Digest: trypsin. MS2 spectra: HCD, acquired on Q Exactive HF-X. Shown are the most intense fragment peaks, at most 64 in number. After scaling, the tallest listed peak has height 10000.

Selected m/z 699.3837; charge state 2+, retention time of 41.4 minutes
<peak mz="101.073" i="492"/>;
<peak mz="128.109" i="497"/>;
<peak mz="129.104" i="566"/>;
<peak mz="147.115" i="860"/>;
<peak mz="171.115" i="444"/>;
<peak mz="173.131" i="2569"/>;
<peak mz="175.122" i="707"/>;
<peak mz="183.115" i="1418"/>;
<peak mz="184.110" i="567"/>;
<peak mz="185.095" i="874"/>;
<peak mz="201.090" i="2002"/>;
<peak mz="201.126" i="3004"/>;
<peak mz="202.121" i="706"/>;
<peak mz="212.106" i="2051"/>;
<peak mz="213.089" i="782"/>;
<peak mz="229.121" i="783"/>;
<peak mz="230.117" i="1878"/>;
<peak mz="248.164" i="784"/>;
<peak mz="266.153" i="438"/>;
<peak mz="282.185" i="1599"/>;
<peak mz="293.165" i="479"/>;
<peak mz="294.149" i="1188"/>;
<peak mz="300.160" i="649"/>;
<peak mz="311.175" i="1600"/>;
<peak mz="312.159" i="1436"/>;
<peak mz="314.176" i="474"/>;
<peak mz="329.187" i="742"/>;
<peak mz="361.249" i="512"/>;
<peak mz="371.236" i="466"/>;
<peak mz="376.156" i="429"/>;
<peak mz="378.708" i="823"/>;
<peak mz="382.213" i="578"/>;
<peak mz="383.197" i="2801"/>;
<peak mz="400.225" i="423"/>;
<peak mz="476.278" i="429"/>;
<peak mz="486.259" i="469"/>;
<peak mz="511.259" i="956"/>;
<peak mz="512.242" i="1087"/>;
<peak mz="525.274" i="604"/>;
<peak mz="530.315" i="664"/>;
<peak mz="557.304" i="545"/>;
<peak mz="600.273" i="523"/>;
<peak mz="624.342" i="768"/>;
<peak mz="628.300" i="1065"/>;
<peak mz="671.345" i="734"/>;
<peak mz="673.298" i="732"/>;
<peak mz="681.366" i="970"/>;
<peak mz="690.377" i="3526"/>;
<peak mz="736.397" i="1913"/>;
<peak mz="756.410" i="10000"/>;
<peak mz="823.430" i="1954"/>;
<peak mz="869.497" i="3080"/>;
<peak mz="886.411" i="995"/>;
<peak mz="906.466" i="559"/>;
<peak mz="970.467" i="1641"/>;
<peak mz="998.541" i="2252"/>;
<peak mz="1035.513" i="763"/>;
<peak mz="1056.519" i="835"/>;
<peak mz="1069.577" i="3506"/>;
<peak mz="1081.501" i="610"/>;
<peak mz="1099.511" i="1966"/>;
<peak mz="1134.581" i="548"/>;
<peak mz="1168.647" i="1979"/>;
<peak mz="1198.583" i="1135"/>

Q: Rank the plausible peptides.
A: QTVAELPENIQR
ID confidence: secure, 99%

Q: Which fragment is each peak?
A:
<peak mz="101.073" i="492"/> a1;
<peak mz="128.109" i="497"/> none;
<peak mz="129.104" i="566"/> none;
<peak mz="147.115" i="860"/> none;
<peak mz="171.115" i="444"/> VA internal;
<peak mz="173.131" i="2569"/> TV-28 internal;
<peak mz="175.122" i="707"/> y1;
<peak mz="183.115" i="1418"/> TV-18 internal;
<peak mz="184.110" i="567"/> none;
<peak mz="185.095" i="874"/> none;
<peak mz="201.090" i="2002"/> AE internal;
<peak mz="201.126" i="3004"/> TV internal;
<peak mz="202.121" i="706"/> a2;
<peak mz="212.106" i="2051"/> b2-18;
<peak mz="213.089" i="782"/> b2-17;
<peak mz="229.121" i="783"/> none;
<peak mz="230.117" i="1878"/> b2;
<peak mz="248.164" i="784"/> none;
<peak mz="266.153" i="438"/> none;
<peak mz="282.185" i="1599"/> none;
<peak mz="293.165" i="479"/> none;
<peak mz="294.149" i="1188"/> none;
<peak mz="300.160" i="649"/> VAE internal;
<peak mz="311.175" i="1600"/> b3-18;
<peak mz="312.159" i="1436"/> b3-17;
<peak mz="314.176" i="474"/> AEL internal;
<peak mz="329.187" i="742"/> b3;
<peak mz="361.249" i="512"/> none;
<peak mz="371.236" i="466"/> none;
<peak mz="376.156" i="429"/> none;
<peak mz="378.708" i="823"/> y6^2;
<peak mz="382.213" i="578"/> b4-18;
<peak mz="383.197" i="2801"/> b4-17;
<peak mz="400.225" i="423"/> b4;
<peak mz="476.278" i="429"/> none;
<peak mz="486.259" i="469"/> none;
<peak mz="511.259" i="956"/> b5-18;
<peak mz="512.242" i="1087"/> b5-17;
<peak mz="525.274" i="604"/> none;
<peak mz="530.315" i="664"/> y4;
<peak mz="557.304" i="545"/> none;
<peak mz="600.273" i="523"/> none;
<peak mz="624.342" i="768"/> b6-18;
<peak mz="628.300" i="1065"/> none;
<peak mz="671.345" i="734"/> none;
<peak mz="673.298" i="732"/> none;
<peak mz="681.366" i="970"/> none;
<peak mz="690.377" i="3526"/> p-18^2;
<peak mz="736.397" i="1913"/> none;
<peak mz="756.410" i="10000"/> y6;
<peak mz="823.430" i="1954"/> none;
<peak mz="869.497" i="3080"/> y7;
<peak mz="886.411" i="995"/> none;
<peak mz="906.466" i="559"/> none;
<peak mz="970.467" i="1641"/> none;
<peak mz="998.541" i="2252"/> y8;
<peak mz="1035.513" i="763"/> none;
<peak mz="1056.519" i="835"/> none;
<peak mz="1069.577" i="3506"/> y9;
<peak mz="1081.501" i="610"/> none;
<peak mz="1099.511" i="1966"/> none;
<peak mz="1134.581" i="548"/> none;
<peak mz="1168.647" i="1979"/> y10;
<peak mz="1198.583" i="1135"/> none

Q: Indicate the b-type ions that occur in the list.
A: b2, b3 and b4.